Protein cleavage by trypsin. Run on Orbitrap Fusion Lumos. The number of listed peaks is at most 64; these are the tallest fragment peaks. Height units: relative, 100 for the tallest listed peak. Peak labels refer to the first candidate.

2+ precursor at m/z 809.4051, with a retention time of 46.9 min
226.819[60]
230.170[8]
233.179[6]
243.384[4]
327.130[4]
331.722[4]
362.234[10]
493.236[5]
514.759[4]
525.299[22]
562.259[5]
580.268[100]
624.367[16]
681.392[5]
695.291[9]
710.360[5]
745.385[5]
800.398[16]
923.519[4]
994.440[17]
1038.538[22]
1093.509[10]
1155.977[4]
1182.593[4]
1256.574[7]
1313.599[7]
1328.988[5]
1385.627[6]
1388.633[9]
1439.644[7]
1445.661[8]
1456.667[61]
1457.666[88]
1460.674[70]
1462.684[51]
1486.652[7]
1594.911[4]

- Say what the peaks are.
  493.236 (y(5)), 580.268 (y(6)), 695.291 (y(7)), 994.440 (y(10)), 1093.509 (y(11)), 1256.574 (y(12)), 362.234 (b(1)), 525.299 (b(2)), 624.367 (b(3)), 681.392 (b(4)), 923.519 (b(6)), 1038.538 (b(7)), 1182.593 (b(9)), 562.259 (y(6)-H2O), 800.398 (parent-H2O++)

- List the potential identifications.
  (tmtpro)-GYVGEIN(deam)SGSSSR
Match probability: 0.99
Competing matches: none close

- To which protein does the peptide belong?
  Molybdopterin oxidoreductase, iron-sulfur binding subunit (hmoA, Q6MML9), residues 574 to 586.